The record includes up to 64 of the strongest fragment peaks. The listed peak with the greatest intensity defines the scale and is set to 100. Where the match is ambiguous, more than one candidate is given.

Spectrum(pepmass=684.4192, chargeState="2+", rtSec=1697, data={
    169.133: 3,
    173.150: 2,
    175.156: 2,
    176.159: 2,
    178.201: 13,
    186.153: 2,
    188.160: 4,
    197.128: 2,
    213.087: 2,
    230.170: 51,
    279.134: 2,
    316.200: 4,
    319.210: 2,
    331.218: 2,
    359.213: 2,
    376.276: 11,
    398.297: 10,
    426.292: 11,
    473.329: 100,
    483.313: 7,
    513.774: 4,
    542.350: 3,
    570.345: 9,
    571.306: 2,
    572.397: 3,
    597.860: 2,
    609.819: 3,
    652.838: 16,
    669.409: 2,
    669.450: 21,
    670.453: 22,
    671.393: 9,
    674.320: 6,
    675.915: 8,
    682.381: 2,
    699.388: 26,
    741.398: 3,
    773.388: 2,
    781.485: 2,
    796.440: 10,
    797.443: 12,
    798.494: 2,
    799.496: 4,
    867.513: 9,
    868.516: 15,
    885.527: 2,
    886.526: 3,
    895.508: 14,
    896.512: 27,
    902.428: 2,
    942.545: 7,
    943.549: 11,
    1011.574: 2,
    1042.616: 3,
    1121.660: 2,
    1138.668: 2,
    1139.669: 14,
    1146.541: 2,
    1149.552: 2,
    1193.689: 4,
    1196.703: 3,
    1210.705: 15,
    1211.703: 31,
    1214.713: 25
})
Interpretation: [TMT6plex]-PVGSEPVPK[TMT6plex]
Conf.: almost certain, 99%
Close rivals: none in contention
PTMs: a TMT 6/10/11-plex tag on the N-terminus and a TMT 6/10/11-plex tag on K9 | Monoisotopic mass: 1366.8226 Da | Mass error: +0.9 ppm | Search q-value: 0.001 | Source protein: Electrogenic aspartate/glutamate antiporter SLC25A13, mitochondrial (Slc25a13, Q9QXX4) | Observed mass: 1366.824 Da
Annotated peaks: {"376.276": "y1", "473.329": "y2", "572.397": "y3", "669.450": "y4", "798.494": "y5", "885.527": "y6", "942.545": "y7", "426.292": "b2", "483.313": "b3", "570.345": "b4", "699.388": "b5", "796.440": "b6", "895.508": "b7", "867.513": "y6-H2O", "398.297": "a2", "542.350": "a4", "671.393": "a5", "169.133": "internal PV-CO", "197.128": "internal PV", "230.170": "cleaved tag"}

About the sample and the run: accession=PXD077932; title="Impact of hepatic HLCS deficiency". The sample is from Mus musculus. Recorded for this sample: run type: fraction series; material: liver; genotype: Hlcs floxed; time: 24 h fasted; tmt mix: eGFP-injected control and iCre-injected Hlcs liver knockout; fraction: 2. Digestion protease: trypsin. MS2 spectra: HCD, acquired on Orbitrap Fusion Lumos.